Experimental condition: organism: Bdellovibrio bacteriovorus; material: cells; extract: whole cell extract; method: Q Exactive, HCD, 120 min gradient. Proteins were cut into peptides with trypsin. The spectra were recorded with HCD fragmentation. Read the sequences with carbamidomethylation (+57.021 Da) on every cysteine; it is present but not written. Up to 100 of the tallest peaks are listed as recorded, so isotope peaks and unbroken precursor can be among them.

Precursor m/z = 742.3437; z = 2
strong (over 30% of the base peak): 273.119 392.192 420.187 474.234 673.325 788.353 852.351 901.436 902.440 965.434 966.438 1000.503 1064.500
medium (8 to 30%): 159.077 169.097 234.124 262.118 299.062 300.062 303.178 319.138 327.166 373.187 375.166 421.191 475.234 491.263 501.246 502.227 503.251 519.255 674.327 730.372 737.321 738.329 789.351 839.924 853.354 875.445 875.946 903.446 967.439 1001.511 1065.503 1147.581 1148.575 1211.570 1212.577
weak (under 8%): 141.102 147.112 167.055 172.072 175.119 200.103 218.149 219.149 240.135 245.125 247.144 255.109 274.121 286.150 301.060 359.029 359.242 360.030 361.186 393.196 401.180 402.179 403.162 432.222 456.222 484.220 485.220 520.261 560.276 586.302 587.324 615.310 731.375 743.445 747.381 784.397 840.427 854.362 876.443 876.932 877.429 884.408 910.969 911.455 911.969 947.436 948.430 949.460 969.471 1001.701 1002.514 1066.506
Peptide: TGNFVIDSM[Oxidation]AEQR
Certainty: 0.99
PTMs: oxidation on M9; Theoretical neutral mass: 1482.6773 Da; Mass error: -3.0 ppm; Share of listed intensity explained: 78%; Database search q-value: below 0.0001; Source protein: CTP synthase (pyrG, Q6MPP0); Residues: 412-424
Peak assignments: y1 at 175.119; y2 at 303.178; y3 at 432.222; y4 at 503.251; y6 at 737.321; y7 at 852.351; y8 at 965.434; y9 at 1064.500; y10 at 1211.570; b2 at 159.077; b3 at 273.119; b4 at 420.187; b5 at 519.255; y2-NH3 at 286.150; y6-CH4SO at 673.325; y7-CH4SO at 788.353; y8-CH4SO at 901.436; y9-CH4SO at 1000.503; b3-H2O at 255.109; b4-H2O at 402.179; b4-NH3 at 403.162; b5-H2O at 501.246; b5-NH3 at 502.227; b6-NH3 at 615.310; a3 at 245.125; a4 at 392.192; a5 at 491.263; internal GN at 172.072; internal FV-CO at 219.149; internal NF-CO at 234.124; internal FV at 247.144; internal NF at 262.118; internal GNF at 319.138; internal NFV at 361.186; b3 iso1 at 274.121; a4 iso1 at 393.196; b4 iso1 at 421.191; b5 iso1 at 520.261; y6-CH4SO iso1 at 674.327; y6 iso1 at 738.329; y7-CH4SO iso1 at 789.351; y7 iso1 at 853.354; y7 iso2 at 854.362; y8-CH4SO iso1 at 902.440; y8-CH4SO iso2 at 903.446; y8 iso1 at 966.438; y8 iso2 at 967.439; y9-CH4SO iso1 at 1001.511; y9-CH4SO iso2 at 1002.514; y9 iso1 at 1065.503; y9 iso2 at 1066.506; y10 iso1 at 1212.577